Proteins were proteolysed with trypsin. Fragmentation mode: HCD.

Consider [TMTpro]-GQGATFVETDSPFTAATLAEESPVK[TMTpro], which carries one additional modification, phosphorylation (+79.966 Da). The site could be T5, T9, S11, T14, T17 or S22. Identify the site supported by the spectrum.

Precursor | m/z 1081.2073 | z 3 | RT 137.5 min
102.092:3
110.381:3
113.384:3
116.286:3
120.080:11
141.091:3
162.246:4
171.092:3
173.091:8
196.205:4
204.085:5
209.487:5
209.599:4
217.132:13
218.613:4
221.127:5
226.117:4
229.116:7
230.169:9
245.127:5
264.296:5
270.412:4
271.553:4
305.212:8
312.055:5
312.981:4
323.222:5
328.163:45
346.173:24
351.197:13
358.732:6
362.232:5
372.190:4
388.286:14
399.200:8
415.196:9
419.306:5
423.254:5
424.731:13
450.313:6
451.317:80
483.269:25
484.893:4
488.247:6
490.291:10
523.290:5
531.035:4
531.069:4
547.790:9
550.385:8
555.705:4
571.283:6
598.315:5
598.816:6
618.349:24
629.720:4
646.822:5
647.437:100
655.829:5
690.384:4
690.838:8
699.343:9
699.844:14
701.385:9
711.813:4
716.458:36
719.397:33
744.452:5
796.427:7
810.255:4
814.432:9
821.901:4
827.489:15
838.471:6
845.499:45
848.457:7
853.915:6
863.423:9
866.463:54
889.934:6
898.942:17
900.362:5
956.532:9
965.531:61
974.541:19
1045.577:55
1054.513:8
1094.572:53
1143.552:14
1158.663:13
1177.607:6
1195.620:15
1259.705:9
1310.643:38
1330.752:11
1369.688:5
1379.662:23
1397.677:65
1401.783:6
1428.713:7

On the basis of y4 at 814.432 and y7 at 1143.552, the site that fits is S22, not T17. A fit to y4 at 814.432, y7 at 1143.552 and y10 at 1428.713 is obtained with S22 and not with T14. Localization to S22 is in line with y4 at 814.432, y7 at 1143.552 and b11 at 1397.677; localization to S11 is not. Localized to S22: [TMTpro]-GQGATFVETDSPFTAATLAEES[Phospho]PVK[TMTpro].

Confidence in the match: firm
Labelled peaks: {"imm. F": 120.080, "int AT": 173.091, "int PF-CO": 217.132, "int VE": 229.116, "int PF": 245.127, "tag ion": 305.212, "int PFT-H2O": 328.163, "int PFT": 346.173, "y4-H3PO4²⁺": 358.732, "b1": 362.232, "y5-H3PO4²⁺": 423.254, "y1": 451.317, "int PFTAA": 488.247, "b2": 490.291, "y7-H3PO4²⁺": 523.290, "y2": 550.385, "b4": 618.349, "y3": 647.437, "b5-H2O": 701.385, "y4-H3PO4": 716.458, "b5": 719.397, "y4-H2O": 796.427, "y4": 814.432, "a6": 838.471, "y5-H3PO4": 845.499, "b6-H2O": 848.457, "b6": 866.463, "b7": 965.531, "y6-H3PO4": 974.541, "y7-H3PO4": 1045.577, "y6-H2O": 1054.513, "b8": 1094.572, "y7": 1143.552, "y8-H3PO4": 1158.663, "b9-H2O": 1177.607, "b9": 1195.620, "y9-H3PO4": 1259.705, "b10": 1310.643, "y10-H3PO4": 1330.752, "a11": 1369.688, "b11-H2O": 1379.662, "b11": 1397.677, "y11-H3PO4": 1401.783, "y10": 1428.713}